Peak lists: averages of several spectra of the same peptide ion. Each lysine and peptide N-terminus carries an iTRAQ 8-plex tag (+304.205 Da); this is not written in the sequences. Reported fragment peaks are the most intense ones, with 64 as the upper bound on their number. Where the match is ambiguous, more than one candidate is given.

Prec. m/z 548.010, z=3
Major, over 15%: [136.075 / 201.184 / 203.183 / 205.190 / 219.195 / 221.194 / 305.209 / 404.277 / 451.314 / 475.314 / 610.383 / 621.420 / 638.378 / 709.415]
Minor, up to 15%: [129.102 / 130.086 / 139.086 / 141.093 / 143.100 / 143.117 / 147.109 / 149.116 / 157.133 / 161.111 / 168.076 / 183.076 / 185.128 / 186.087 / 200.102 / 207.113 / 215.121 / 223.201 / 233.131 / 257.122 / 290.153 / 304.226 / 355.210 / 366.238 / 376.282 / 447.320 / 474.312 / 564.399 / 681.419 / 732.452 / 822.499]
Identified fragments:
451.314: y1+ +K
564.399: y2+ +L
621.420: y3+ +G
404.277: b1+ +V
475.314: b2+ +A
638.378: b3+ +Y
709.415: b4+ +A
822.499: b5+ +L
732.452: y4-NH3+
376.282: a1+
447.320: a2+
610.383: a3+
681.419: a4+
157.133: int. AL-CO
185.128: int. AL
186.087: int. QG
200.102: int. AQ
257.122: int. AQG
136.075: imm Y
305.209: whole tag
Peptide call: VAYALAQGLK
Posterior probability: 0.99
Intensity explained: 67%
Cleavages seen: 8 of 9
From protein: Triosephosphate isomerase, cytosolic (CTIMC, P48491)
Location: 114-123
Species: Arabidopsis thaliana

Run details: Origin (species): Arabidopsis thaliana. Ion dissociation was performed by HCD.